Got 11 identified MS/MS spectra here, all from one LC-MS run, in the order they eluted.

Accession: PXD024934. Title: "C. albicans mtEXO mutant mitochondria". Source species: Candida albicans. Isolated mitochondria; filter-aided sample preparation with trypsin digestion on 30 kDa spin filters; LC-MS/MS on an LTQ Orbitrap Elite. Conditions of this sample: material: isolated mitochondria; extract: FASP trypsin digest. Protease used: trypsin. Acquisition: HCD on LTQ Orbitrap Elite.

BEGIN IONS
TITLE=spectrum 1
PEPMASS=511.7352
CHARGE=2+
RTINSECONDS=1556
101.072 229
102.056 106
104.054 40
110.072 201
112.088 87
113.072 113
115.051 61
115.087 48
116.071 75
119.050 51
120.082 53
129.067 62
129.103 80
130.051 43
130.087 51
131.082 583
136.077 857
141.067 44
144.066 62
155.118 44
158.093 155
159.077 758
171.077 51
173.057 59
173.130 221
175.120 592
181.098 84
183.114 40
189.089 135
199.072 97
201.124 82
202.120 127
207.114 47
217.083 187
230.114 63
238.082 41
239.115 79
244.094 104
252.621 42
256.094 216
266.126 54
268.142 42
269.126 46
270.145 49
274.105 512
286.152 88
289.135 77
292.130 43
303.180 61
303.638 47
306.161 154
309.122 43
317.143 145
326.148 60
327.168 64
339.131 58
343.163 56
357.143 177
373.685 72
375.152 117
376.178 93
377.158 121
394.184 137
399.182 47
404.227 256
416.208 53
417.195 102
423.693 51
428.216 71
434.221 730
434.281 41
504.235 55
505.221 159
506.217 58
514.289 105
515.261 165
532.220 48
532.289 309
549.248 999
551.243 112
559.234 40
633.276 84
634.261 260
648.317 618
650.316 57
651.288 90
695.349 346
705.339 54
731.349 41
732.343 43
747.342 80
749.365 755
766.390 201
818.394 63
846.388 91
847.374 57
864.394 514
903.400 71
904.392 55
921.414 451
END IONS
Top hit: TGDTVDQMR - confident
Peaks accounted for: 175.120 y1; 306.161 y2; 434.221 y3; 549.248 y4; 648.317 y5; 749.365 y6; 864.394 y7; 921.414 y8; 159.077 b2; 274.105 b3; 375.152 b4; 158.093 y1-NH3; 289.135 y2-NH3; 416.208 y3-H2O; 417.195 y3-NH3; 532.220 y4-NH3; 731.349 y6-H2O; 732.343 y6-NH3; 846.388 y7-H2O; 847.374 y7-NH3; 423.693 y7-H2O(2+); 903.400 y8-H2O; 904.392 y8-NH3; 141.067 b2-H2O; 256.094 b3-H2O; 357.143 b4-H2O; 131.082 a2; 173.057 GD internal; 173.130 TV-CO internal; 183.114 TV-H2O internal; 189.089 DT-CO internal; 199.072 DT-H2O internal; 201.124 TV internal; 217.083 DT internal; 244.094 DQ internal; 343.163 VDQ internal; 101.072 imm Q; 104.054 imm M; 112.088 imm R-NH3
Further peaks fit a co-eluting peptide: QQHQELAYQTQR (3+, m/z 510.59): 303.180 y2; 394.184 b3; 404.227 y3; 532.289 y4; 651.288 b5; 695.349 y5; 766.390 y6

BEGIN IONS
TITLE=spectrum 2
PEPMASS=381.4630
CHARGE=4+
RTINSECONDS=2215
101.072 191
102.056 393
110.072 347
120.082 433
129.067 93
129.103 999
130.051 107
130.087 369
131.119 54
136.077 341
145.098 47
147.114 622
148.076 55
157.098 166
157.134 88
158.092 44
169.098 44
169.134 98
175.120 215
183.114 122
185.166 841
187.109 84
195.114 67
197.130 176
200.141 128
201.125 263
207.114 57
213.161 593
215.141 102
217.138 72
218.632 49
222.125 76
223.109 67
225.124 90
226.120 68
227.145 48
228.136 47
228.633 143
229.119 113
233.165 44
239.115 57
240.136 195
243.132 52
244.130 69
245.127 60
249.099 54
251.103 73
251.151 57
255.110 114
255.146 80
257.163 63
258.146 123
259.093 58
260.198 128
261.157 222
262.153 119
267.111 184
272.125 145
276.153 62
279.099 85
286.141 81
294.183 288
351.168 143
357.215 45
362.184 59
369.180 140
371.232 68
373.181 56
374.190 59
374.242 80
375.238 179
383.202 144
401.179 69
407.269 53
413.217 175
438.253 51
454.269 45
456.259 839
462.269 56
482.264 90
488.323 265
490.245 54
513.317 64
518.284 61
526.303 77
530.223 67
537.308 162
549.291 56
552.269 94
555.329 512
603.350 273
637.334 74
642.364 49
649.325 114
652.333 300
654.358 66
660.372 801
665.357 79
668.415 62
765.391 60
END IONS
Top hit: QKELELQQLHEK - confident
Peaks accounted for: 147.114 y1; 276.153 y2; 413.217 y3; 207.114 y3(2+); 526.303 y4; 654.358 y5; 257.163 b2; 129.103 y1-H2O; 130.087 y1-NH3; 258.146 y2-H2O; 637.334 y5-NH3; 765.391 y6-NH3; 383.202 y6-NH3(2+); 240.136 b2-NH3; 120.082 b2-H2O(2+); 369.180 b3-NH3; 482.264 b4-NH3; 101.072 a1; 102.056 imm E; 110.072 imm H
Further peaks fit a co-eluting peptide: VGDLISR (2+, m/z 380.22): 157.098 b2; 175.120 y1; 262.153 y2; 272.125 b3; 375.238 y3; 488.323 y4; 603.350 y5; 660.372 y6

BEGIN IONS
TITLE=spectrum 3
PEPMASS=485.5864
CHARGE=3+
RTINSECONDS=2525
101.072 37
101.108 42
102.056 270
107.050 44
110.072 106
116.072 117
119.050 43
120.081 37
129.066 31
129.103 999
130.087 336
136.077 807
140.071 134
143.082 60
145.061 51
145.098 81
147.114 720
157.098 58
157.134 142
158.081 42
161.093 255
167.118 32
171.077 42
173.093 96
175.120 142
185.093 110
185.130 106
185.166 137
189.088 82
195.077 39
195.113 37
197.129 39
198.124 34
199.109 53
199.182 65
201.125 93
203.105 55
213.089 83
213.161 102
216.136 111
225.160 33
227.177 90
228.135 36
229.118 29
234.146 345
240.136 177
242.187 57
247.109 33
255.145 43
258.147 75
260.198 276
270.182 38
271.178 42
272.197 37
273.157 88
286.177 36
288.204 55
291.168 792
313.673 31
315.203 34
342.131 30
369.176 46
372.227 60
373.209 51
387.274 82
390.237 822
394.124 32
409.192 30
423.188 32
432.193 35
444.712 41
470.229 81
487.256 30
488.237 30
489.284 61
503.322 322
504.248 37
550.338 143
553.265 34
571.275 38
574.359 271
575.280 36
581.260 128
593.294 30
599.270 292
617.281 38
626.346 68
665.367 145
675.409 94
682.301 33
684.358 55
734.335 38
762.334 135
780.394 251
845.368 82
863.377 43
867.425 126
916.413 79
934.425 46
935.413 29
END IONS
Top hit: ETEKEYTAIVGSK - confident
Peaks accounted for: 147.114 y1; 234.146 y2; 291.168 y3; 390.237 y4; 503.322 y5; 574.359 y6; 675.409 y7; 488.237 b4; 617.281 b5; 129.103 y1-H2O; 130.087 y1-NH3; 216.136 y2-H2O; 273.157 y3-H2O; 372.227 y4-H2O; 373.209 y4-NH3; 213.089 b2-H2O; 342.131 b3-H2O; 470.229 b4-H2O; 599.270 b5-H2O; 762.334 b6-H2O; 863.377 b7-H2O; 432.193 b7-H2O(2+); 934.425 b8-H2O; 935.413 b8-NH3; 102.056 a1; 203.105 a2; 145.061 GS internal; 145.098 TA-CO internal; 157.098 VG internal; 157.134 AI-CO internal; 173.093 TA internal; 185.130 AI internal; 185.166 IV-CO internal; 213.161 IV internal; 240.136 EK-H2O internal; 258.147 EK internal; 270.182 IVG internal; 286.177 TAI internal; 101.108 imm K; 136.077 imm Y

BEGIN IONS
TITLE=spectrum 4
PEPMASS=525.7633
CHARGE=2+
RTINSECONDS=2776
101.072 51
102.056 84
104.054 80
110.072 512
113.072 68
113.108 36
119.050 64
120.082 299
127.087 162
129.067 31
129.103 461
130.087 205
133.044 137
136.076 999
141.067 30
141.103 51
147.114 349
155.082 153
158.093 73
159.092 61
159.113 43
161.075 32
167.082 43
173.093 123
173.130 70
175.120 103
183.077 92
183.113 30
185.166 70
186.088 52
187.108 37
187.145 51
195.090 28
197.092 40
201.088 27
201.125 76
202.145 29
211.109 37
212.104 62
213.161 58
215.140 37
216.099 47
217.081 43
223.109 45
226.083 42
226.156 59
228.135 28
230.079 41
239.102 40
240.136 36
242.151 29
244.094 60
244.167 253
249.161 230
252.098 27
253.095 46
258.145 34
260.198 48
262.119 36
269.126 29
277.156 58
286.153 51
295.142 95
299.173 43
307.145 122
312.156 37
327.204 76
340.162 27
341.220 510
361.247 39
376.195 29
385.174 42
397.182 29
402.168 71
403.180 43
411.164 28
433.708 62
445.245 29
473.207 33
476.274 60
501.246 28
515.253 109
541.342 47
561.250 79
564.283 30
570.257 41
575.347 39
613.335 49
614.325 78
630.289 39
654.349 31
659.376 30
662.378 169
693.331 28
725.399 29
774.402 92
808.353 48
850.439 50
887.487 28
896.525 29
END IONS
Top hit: EAGMSVDTIK - confident
Peaks accounted for: 147.114 y1; 260.198 y2; 361.247 y3; 476.274 y4; 575.347 y5; 662.378 y6; 850.439 y8; 201.088 b2; 129.103 y1-H2O; 130.087 y1-NH3; 183.077 b2-H2O; 102.056 a1; 173.093 a2; 104.054 imm M

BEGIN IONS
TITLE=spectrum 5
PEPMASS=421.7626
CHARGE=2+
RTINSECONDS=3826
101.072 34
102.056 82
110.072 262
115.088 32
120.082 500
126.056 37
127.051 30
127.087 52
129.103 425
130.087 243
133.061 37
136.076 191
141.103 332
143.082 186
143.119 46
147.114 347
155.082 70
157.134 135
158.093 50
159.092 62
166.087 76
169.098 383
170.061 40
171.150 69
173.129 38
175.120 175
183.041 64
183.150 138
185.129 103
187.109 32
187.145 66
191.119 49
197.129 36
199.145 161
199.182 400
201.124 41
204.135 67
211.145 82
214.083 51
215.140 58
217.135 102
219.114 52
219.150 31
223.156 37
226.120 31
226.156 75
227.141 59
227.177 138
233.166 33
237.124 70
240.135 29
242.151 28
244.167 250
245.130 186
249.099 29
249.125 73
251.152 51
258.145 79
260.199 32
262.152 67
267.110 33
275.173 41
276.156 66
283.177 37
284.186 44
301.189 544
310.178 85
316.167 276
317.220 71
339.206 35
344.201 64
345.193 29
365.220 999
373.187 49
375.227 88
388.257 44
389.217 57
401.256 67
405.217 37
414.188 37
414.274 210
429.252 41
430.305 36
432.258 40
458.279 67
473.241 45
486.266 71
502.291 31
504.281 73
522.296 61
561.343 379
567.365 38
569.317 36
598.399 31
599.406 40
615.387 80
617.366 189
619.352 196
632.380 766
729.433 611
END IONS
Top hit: IPAFIGPK - confident
Peaks accounted for: 147.114 y1; 244.167 y2; 301.189 y3; 414.274 y4; 561.343 y5; 632.380 y6; 729.433 y7; 365.220 y7(2+); 211.145 b2; 429.252 b4; 129.103 y1-H2O; 130.087 y1-NH3; 226.156 y2-H2O; 227.141 y2-NH3; 283.177 y3-H2O; 183.150 a2; 401.256 a4; 127.087 GP-CO internal; 141.103 PA-CO internal; 155.082 GP internal; 169.098 PA internal; 191.119 AF-CO internal; 219.114 AF internal; 316.167 PAF internal; 120.082 imm F

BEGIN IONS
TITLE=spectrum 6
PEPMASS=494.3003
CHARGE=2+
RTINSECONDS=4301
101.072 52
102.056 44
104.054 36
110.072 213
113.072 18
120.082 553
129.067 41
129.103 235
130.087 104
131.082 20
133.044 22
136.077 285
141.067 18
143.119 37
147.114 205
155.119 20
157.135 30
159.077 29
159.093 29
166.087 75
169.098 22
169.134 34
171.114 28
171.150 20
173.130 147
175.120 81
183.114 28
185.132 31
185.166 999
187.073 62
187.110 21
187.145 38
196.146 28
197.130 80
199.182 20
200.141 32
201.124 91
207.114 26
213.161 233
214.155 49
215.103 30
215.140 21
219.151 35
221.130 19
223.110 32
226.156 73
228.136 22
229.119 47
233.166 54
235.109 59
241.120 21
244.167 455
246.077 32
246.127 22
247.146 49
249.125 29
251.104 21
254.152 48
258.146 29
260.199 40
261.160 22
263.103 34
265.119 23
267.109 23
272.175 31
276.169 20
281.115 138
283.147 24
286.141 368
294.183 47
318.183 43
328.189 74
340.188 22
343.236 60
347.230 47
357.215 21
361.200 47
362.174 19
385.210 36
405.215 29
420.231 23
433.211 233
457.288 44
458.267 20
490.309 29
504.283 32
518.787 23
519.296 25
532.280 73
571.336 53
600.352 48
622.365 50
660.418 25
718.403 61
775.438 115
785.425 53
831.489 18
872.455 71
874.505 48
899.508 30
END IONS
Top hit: IVDAVFVPK - confident
Peaks accounted for: 147.114 y1; 244.167 y2; 343.236 y3; 490.309 y4; 660.418 y6; 775.438 y7; 874.505 y8; 213.161 b2; 328.189 b3; 129.103 y1-H2O; 130.087 y1-NH3; 226.156 y2-H2O; 185.166 a2; 286.141 VDA internal; 318.183 AVF internal; 385.210 VDAV internal; 433.211 DAVF internal; 120.082 imm F

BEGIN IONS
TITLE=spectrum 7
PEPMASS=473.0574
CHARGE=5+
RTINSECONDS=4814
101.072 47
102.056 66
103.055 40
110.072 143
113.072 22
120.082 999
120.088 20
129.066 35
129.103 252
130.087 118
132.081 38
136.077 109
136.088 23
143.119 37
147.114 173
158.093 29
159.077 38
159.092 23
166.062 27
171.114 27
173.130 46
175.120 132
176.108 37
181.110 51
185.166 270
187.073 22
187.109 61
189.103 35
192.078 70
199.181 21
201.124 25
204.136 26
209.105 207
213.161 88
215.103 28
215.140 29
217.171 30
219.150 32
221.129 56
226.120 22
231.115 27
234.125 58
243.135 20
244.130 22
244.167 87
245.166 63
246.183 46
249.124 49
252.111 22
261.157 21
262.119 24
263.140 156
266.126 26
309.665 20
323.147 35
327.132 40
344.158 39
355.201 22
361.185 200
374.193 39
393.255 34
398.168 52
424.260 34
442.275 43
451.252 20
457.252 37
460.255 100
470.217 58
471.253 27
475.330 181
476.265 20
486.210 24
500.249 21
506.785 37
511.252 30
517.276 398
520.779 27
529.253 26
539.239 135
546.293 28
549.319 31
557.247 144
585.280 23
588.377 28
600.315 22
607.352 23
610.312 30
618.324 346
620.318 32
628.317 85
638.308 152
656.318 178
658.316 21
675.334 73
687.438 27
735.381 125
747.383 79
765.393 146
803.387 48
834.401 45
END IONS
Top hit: LVAHNYKDVLEQTDKDVFVK - probable
Peaks accounted for: 147.114 y1; 246.183 y2; 393.255 y3; 607.352 y5; 476.265 y8(2+); 213.161 b2; 471.253 b8(2+); 520.779 b9(2+); 129.103 y1-H2O; 130.087 y1-NH3; 747.383 b13-H2O(2+); 185.166 a2; 323.147 AHN internal; 486.210 AHNY internal; 101.072 imm Q; 102.056 imm E; 110.072 imm H; 120.082 imm F; 136.077 imm Y

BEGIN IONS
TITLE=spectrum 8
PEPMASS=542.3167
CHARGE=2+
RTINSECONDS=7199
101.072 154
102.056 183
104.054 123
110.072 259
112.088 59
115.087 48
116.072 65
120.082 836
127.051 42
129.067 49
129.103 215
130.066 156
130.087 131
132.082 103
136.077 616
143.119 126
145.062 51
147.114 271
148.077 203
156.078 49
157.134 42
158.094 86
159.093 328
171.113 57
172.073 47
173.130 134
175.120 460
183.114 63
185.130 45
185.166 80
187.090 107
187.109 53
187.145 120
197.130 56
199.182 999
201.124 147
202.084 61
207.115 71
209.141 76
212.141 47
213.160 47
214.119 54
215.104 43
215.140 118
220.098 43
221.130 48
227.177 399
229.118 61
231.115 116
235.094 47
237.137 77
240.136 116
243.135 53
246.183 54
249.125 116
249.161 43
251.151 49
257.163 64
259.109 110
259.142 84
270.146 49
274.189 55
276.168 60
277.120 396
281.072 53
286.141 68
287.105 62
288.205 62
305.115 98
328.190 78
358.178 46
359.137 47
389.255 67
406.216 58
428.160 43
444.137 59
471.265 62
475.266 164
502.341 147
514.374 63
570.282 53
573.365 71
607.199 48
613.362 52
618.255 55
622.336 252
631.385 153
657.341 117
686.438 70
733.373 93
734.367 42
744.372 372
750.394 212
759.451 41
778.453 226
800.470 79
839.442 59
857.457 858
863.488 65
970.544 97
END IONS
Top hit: IILSSFFTR - confident
Peaks accounted for: 175.120 y1; 276.168 y2; 657.341 y5; 744.372 y6; 857.457 y7; 970.544 y8; 227.177 b2; 158.094 y1-NH3; 259.142 y2-NH3; 839.442 y7-H2O; 199.182 a2; 112.088 imm R-NH3; 120.082 imm F

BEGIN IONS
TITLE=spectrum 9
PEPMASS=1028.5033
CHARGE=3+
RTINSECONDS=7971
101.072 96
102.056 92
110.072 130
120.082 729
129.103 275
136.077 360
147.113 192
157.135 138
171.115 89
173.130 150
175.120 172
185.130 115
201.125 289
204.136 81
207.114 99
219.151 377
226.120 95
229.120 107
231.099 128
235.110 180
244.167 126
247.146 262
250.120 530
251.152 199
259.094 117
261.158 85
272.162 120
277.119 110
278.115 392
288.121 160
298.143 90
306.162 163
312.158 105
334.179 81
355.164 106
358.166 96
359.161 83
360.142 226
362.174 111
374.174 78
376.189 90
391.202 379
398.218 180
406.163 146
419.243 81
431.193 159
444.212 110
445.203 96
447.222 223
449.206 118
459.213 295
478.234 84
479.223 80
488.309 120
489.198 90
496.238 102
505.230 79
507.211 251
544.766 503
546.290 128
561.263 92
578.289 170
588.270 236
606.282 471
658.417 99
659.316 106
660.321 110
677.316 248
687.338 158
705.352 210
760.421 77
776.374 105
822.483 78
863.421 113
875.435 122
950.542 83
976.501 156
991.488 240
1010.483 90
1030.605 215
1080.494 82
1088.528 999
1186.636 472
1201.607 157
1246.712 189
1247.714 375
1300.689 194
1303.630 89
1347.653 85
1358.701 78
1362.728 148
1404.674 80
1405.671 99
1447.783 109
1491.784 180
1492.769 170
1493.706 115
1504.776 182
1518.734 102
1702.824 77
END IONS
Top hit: NYLSPEQIEGHIESEGVLPPQEMSPFR - probable
Peaks accounted for: 175.120 y1; 419.243 y3; 991.488 y8; 496.238 y8(2+); 1088.528 y9; 544.766 y9(2+); 1201.607 y10; 1300.689 y11; 1702.824 y15; 1303.630 y23(2+); 278.115 b2; 391.202 b3; 478.234 b4; 374.174 b3-NH3; 1493.706 b13-NH3; 250.120 a2; 355.164 PEQ internal; 459.213 IESE internal; 101.072 imm Q; 102.056 imm E; 110.072 imm H; 120.082 imm F; 136.077 imm Y

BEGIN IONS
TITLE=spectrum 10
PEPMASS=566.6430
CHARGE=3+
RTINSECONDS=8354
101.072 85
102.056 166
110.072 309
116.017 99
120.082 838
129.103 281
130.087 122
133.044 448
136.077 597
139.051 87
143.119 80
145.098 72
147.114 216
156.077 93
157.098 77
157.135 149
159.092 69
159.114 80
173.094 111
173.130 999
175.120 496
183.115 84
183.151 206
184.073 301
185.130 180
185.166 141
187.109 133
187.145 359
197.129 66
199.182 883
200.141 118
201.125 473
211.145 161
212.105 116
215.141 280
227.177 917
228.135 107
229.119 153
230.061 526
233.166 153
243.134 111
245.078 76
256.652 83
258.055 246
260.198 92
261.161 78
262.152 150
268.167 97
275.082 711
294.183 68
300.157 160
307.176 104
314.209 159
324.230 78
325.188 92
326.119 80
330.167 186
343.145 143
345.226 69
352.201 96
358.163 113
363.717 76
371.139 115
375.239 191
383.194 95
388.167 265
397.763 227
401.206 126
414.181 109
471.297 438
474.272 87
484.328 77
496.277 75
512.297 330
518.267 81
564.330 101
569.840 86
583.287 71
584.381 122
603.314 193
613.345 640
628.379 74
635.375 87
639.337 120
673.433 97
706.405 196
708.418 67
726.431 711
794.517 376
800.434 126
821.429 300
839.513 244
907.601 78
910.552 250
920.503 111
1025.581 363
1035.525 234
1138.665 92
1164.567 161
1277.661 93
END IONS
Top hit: C[+57.0215]NLATLDAILTHLSR - confident
Peaks accounted for: 175.120 y1; 262.152 y2; 375.239 y3; 512.297 y4; 256.652 y4(2+); 613.345 y5; 307.176 y5(2+); 726.431 y6; 363.717 y6(2+); 839.513 y7; 910.552 y8; 1025.581 y9; 1138.665 y10; 569.840 y10(2+); 275.082 b2; 388.167 b3; 708.418 y6-H2O; 258.055 b2-NH3; 371.139 b3-NH3; 133.044 a1; 300.157 LDA internal; 330.167 TLD internal; 352.201 LTH internal; 401.206 ATLD internal; 110.072 imm H
Further peaks fit a co-eluting peptide: ILLPLLPNIK (2+, m/z 567.39): 147.114 y1; 227.177 b2; 260.198 y2; 471.297 y4; 584.381 y5; 794.517 y7; 907.601 y8

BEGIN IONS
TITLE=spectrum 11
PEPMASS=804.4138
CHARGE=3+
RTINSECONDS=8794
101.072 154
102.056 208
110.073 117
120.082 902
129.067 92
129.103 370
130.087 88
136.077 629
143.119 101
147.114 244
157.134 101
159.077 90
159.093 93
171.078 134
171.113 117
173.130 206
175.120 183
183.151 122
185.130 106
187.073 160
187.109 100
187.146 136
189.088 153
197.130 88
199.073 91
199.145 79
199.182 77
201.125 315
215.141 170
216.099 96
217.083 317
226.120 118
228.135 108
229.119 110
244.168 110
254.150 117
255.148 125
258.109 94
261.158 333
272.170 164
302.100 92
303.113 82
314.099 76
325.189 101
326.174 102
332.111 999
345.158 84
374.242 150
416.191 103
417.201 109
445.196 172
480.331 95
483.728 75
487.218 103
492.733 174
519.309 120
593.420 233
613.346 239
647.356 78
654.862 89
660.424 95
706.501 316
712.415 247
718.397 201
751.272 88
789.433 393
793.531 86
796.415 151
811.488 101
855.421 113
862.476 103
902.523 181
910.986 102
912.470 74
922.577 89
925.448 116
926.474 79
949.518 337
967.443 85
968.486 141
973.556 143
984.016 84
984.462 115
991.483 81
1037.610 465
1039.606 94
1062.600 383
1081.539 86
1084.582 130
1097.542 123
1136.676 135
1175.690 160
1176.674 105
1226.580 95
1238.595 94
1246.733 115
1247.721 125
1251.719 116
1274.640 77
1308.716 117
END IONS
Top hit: TDDLFSAATDQAIISSDIFRPK - confident
Peaks accounted for: 147.114 y1; 244.168 y2; 660.424 y5; 862.476 y7; 949.518 y8; 1062.600 y9; 1175.690 y10; 1246.733 y11; 984.016 y18(2+); 217.083 b2; 332.111 b3; 445.196 b4; 129.103 y1-H2O; 130.087 y1-NH3; 199.073 b2-H2O; 314.099 b3-H2O; 189.088 a2; 417.201 a4; 101.072 imm Q; 120.082 imm F